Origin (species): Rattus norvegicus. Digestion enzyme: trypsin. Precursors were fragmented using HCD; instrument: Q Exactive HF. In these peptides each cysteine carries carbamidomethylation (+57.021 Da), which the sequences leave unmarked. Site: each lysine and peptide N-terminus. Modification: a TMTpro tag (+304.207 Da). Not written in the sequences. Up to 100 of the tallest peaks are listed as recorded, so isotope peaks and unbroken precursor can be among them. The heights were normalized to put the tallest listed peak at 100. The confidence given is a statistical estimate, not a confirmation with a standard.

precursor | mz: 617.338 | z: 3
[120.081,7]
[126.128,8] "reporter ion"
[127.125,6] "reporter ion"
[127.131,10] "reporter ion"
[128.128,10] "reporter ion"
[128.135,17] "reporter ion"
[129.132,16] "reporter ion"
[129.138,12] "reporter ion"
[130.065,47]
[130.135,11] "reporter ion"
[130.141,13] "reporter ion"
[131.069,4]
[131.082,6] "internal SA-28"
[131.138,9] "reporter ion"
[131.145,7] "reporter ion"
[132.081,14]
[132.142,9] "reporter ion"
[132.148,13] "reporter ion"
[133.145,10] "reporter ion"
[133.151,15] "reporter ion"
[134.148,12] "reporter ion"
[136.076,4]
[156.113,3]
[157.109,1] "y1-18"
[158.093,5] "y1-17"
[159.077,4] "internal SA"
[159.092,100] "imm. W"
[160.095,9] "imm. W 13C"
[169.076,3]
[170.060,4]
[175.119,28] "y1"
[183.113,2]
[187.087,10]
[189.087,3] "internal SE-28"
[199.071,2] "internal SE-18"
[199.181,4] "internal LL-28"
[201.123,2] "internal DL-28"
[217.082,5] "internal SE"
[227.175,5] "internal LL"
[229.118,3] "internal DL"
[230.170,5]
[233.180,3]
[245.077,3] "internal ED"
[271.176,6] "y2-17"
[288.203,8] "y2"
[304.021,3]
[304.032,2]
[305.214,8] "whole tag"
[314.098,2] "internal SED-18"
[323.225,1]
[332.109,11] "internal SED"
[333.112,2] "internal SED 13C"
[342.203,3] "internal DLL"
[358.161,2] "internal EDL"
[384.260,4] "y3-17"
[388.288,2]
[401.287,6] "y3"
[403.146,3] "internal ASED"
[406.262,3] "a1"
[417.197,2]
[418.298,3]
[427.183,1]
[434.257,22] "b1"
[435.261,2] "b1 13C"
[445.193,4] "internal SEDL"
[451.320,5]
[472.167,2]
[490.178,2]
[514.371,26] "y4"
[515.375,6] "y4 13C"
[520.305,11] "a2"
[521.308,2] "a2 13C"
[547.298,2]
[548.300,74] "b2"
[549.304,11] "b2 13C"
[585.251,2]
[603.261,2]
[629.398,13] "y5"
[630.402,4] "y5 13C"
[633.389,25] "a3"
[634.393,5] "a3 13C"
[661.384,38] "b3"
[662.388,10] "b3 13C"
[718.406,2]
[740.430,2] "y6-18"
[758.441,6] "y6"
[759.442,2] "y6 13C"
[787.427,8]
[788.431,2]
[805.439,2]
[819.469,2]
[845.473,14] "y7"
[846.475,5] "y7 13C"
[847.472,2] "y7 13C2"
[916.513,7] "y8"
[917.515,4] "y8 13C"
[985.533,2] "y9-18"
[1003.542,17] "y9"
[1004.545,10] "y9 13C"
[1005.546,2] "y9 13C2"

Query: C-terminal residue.
Residue: arginine (R).

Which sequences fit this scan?
ENLWSASEDLLLR
ID confidence: 0.99

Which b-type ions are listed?
b1, b2 and b3.

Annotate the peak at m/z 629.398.
The identity of the m/z 629.398 peak is y5: the last 5 residues (DLLLR), charge 1+.

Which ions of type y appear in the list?
y1, y2, y3, y4, y5, y6, y7, y8 and y9.